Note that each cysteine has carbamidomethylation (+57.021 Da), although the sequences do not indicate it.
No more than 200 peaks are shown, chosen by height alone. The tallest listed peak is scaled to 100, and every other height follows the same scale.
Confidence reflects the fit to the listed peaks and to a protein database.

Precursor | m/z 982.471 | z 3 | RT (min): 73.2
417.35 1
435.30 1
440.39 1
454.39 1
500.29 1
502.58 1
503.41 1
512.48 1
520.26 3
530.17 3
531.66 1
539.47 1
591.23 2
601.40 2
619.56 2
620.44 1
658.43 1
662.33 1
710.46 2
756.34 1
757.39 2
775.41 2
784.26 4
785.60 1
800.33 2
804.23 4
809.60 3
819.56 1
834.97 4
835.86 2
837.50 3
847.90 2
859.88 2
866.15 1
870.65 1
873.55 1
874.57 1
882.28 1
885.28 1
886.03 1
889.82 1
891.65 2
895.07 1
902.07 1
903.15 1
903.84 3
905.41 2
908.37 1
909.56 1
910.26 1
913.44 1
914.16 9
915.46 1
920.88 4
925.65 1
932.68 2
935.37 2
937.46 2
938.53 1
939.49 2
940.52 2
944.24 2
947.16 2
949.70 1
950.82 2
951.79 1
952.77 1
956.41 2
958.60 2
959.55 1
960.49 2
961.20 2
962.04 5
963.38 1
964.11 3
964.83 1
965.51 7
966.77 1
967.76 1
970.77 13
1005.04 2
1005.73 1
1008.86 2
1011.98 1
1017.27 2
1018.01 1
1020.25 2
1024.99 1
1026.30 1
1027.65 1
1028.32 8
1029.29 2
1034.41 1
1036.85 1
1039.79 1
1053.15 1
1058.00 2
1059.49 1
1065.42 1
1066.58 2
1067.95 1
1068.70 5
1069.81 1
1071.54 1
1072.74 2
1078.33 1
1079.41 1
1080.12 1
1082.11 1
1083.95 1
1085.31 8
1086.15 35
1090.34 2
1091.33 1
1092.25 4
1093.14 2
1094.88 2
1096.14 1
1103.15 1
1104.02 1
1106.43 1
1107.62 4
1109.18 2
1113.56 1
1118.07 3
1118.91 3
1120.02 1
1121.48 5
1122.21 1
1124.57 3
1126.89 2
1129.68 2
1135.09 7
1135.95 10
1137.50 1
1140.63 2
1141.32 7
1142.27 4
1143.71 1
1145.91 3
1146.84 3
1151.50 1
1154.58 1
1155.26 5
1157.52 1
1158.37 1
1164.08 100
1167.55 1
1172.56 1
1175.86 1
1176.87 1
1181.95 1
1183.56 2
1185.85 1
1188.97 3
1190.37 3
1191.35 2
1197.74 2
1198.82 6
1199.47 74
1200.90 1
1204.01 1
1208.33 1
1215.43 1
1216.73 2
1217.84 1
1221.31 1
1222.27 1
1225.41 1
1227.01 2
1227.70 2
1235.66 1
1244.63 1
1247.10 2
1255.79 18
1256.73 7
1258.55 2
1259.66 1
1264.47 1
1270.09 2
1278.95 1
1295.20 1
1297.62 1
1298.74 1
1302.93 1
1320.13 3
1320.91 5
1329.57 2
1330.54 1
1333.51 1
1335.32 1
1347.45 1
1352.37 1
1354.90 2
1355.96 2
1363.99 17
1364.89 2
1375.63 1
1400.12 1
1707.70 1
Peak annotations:
710.46  y6
809.60  y7 +V
1183.56  y10 +DMQ
914.16  y17(2+)
970.77  y18(2+) +L
1086.15  y20(2+) +DD
1135.95  y21(2+) +V
1164.08  y22(2+) +G
1199.47  y23(2+) +A
1255.79  y24(2+) +I
1320.91  y25(2+) +E
1363.99  y26(2+) +S
1005.04  b20(2+)
1197.74  b24(2+)
530.17  b5-H2O
ID: FASEIAGVDDLGTTGRGN(+0.98)DMQVGTYIEK
Assignment confidence: very low
Also possible: FASEIAGVDDLGTTGRGNDMQVGTYIEK as its M+1 isotope (very low)
A deamidated peptide is hard to tell from a heavier isotope of the unmodified one.
Precursor neutral mass: 2944.391 Da

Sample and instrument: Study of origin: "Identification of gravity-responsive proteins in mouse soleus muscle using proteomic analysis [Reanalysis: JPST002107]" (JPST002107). This one is from Mus musculus. Digestion: trypsin. Fragment spectra were generated by CID and measured on LTQ Orbitrap Elite. Fragment tolerance: 0.5 m/z.